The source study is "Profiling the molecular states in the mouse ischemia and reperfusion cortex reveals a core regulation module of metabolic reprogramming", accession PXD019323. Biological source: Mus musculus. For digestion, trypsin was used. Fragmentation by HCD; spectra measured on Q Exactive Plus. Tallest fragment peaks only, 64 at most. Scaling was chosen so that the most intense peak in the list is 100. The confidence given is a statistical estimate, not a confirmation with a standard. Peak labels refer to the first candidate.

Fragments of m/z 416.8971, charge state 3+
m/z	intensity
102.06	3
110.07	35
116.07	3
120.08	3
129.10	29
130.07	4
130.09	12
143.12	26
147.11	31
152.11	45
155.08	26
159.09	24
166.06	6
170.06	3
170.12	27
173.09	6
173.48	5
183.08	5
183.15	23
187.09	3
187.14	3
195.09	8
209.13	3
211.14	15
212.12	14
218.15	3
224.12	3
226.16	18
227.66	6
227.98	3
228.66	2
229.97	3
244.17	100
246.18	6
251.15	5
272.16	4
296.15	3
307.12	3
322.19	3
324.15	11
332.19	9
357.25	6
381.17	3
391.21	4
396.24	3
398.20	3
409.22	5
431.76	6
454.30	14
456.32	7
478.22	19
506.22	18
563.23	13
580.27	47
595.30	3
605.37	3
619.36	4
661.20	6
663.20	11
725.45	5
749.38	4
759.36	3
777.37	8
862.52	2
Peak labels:
y1 +K	147.11
y2 +P	244.17
y3 +L	357.25
y4 +P	454.30
y4 2+	227.66
y6 +GK(hib)	725.45
y7 +H	862.52
y7 2+	431.76
b6 2+	398.20
y1-H2O	129.10
y1-NH3	130.09
y2-H2O	226.16
b2-H2O	183.08
b4-H2O	506.22
b5-H2O	563.23
b6-H2O	777.37
a1	102.06
a2	173.09
int PL-CO	183.15
int HG	195.09
int PL	211.14
int GK(hib)	272.16
int WH-CO	296.15
int WH	324.15
int WHG	381.17
int HGK(hib)	409.22
int WHGK(hib)	595.30
imm. H	110.07
imm. W	159.09
Assignment: EAWHGK(hib)PLPK (fairly high)
Precursor mass error: +2.6 ppm | Intensity explained: 57% | Backbone bonds with an ion: 6 of 9 | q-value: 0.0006 | Protein: Transketolase (Tkt, P40142) | Position in protein: 255-264 | Taxon: Mus musculus | Neutral mass: 1247.669 Da